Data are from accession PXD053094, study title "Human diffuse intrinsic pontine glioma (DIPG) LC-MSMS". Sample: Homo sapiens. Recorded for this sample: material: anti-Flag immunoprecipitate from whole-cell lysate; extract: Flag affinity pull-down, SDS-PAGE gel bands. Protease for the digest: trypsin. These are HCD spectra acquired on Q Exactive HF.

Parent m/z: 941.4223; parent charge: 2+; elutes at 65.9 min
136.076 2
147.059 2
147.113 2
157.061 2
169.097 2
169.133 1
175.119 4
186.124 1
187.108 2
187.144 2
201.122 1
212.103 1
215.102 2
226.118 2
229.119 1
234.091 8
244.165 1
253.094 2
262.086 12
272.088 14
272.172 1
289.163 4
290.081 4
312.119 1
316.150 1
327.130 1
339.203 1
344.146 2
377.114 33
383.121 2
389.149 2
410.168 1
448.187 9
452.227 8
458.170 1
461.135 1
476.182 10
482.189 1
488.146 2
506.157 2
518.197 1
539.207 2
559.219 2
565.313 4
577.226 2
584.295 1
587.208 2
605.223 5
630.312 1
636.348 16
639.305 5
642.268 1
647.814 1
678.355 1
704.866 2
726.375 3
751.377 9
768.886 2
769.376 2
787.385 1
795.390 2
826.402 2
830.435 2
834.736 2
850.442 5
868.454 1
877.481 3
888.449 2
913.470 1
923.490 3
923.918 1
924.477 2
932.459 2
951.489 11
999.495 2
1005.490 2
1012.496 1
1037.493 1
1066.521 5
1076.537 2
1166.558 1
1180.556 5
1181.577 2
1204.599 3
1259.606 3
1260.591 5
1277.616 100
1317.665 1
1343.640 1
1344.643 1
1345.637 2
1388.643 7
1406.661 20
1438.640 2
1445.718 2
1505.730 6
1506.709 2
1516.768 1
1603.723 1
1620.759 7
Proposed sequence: SC[Propionamide]DVEPNDTVDALYNR - moderate
Precursor neutral mass: 1880.830 Da
Peak labels:
1277.616: y11
377.114: b3
1406.661: y12
636.348: y5
262.086: b2
951.489: y8
476.182: b4
751.377: y6
448.187: a4
234.091: a2
452.227: y3
1620.759: y14
1388.643: y12-18
1505.730: y13
605.223: b5
1260.591: y11-17
639.305: y11^2
1066.521: y9
850.442: y7
1180.556: y10
565.313: y4
289.163: y2
175.119: y1
290.081: int. C[Propionamide]D
1259.606: y11-18
389.149: int. C[Propionamide]DV
344.146: int. DVE
215.102: int. DV
136.076: imm(Y)
577.226: a5
187.108: int. DV-28
587.208: b5-18
229.119: int. VE
212.103: int. PN
1603.723: y14-17
201.122: int. TV
458.170: b4-18
630.312: y11-18^2
518.197: int. C[Propionamide]DVE
327.130: int. PND
316.150: int. DTV